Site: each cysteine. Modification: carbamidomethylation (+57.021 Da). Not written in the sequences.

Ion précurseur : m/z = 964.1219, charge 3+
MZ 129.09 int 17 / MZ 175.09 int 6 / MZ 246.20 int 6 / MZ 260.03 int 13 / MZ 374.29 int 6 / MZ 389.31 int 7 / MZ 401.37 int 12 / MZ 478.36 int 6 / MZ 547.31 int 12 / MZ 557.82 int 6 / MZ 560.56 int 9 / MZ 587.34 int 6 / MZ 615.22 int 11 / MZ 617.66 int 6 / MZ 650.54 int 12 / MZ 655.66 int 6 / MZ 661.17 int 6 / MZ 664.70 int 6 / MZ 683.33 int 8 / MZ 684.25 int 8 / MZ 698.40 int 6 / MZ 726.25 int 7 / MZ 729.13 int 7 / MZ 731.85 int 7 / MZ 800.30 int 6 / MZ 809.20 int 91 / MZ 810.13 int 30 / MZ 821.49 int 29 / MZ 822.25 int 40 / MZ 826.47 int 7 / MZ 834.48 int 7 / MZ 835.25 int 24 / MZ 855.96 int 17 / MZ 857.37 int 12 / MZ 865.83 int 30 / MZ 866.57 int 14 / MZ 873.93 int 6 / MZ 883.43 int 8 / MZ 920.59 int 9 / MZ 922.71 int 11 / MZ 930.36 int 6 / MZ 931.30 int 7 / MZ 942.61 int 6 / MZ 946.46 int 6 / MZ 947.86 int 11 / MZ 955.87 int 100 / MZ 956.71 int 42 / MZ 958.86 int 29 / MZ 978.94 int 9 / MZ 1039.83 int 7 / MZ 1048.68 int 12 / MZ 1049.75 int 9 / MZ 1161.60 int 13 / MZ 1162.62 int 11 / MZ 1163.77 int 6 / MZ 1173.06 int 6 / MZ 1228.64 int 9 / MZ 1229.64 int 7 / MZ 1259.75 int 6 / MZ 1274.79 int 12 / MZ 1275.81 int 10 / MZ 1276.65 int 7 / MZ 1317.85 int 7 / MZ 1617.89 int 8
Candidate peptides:
- MKTADCDILILPGYAGSEEEHWQAR [confident, 99%]
Modified residues: only the fixed ones
Error: +0.5 ppm
Intensity explained: 57%
Bonds covered: 17 of 24
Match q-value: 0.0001
From protein: Serine hydrolase family protein (KEC54_10140, A0A2N9AU16)
Taxon: Methylorubrum extorquens
Measured neutral mass: 2889.344 Da
Residues the ladder does not order: T3-D5, C6-D7, P12-G13, G16-E18, E20-H21
Assignments: 175.09 [y_1], 246.20 [y_2], 260.03 [b_2], 374.29 [y_3], 478.36 [y_7++], 547.31 [b_5], 560.56 [y_4], 615.22 [y_16+++ or y_10++], 650.54 [y_11++], 731.85 [y_12++], 809.20 [y_14++], 822.25 [b_7], 826.47 [y_6], 865.83 [y_15++], 920.59 [y_24+++], 955.87 [y_7], 956.71 [y_7 13C], 978.94 [y_17++], 1048.68 [b_9], 1049.75 [b_9 13C], 1161.60 [b_10], 1162.62 [b_10 13C], 1228.64 [y_10], 1229.64 [y_10 13C], 1274.79 [b_11], 1275.81 [b_11 13C]

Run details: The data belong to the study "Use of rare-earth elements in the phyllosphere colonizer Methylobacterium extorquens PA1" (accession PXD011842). This sample is of Methylorubrum extorquens PA1 origin. Experimental condition: strain: PA1; material: bacterial cells. The protease here was trypsin. Instrument: Orbitrap Fusion, HCD. Fragments were measured at unit resolution, so match them within 0.5 m/z.